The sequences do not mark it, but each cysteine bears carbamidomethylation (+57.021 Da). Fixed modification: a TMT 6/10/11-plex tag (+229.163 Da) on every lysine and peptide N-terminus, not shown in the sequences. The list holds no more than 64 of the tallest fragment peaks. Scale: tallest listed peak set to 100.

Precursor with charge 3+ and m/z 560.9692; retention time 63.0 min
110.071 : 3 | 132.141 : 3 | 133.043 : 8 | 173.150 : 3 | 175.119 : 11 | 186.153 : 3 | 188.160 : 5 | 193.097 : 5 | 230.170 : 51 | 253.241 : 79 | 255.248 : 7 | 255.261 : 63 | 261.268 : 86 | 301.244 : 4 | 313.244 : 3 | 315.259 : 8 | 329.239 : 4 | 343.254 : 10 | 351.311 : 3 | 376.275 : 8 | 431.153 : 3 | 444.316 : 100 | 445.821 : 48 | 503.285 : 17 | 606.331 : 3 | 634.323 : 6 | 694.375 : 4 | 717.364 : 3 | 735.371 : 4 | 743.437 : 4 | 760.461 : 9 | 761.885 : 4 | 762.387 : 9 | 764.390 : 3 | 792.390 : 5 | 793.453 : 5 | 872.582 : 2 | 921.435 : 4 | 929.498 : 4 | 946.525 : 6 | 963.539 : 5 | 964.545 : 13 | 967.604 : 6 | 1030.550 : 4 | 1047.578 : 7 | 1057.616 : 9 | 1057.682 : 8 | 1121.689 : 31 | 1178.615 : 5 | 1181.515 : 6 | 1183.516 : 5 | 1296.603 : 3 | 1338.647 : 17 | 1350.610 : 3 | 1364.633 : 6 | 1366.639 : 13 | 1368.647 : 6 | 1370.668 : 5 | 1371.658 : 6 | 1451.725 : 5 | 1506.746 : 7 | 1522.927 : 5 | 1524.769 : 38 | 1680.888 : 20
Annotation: y1 +R at 175.119, y5 at 760.461, y7 +GE at 946.525, y8 +T at 1047.578, y9 +M at 1178.615, y10 +C at 1338.647, b1 +L at 343.254, b2 +C at 503.285, b3 +M at 634.323, b4 +T at 735.371, b5 +G at 792.390, b6 +E at 921.435, y5-NH3 at 743.437, y7-NH3 at 929.498, y8-NH3 at 1030.550, b4-H2O at 717.364, a1 at 315.259, a3 at 606.331, parent at 1680.888, Imm-C(cam) at 133.043, whole tag at 230.170
Peptide candidates:
1) LCMTGEGGNKR, 99%
Mods: only the fixed ones
Chemical formula: C63[13C]8H123N19[15N]2O21S2
Intensity explained: 24%
Cleavages seen: 7 of 10
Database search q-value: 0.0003
Organism: Mytilus galloprovincialis
Residues whose order the peaks leave open: G7-K10

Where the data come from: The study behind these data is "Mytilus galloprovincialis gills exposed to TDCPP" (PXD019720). Species: Mytilus galloprovincialis. Recorded for this sample: run type: fraction series; material: gills; mixed conditions: control, solvent control (acetone) and TDCPP 10 µg/L at 7 and 28 days; extract: high pH reversed-phase peptide fraction; fraction: fraction 6. Peptides were generated by digestion with trypsin. Spectra from LTQ Orbitrap Elite.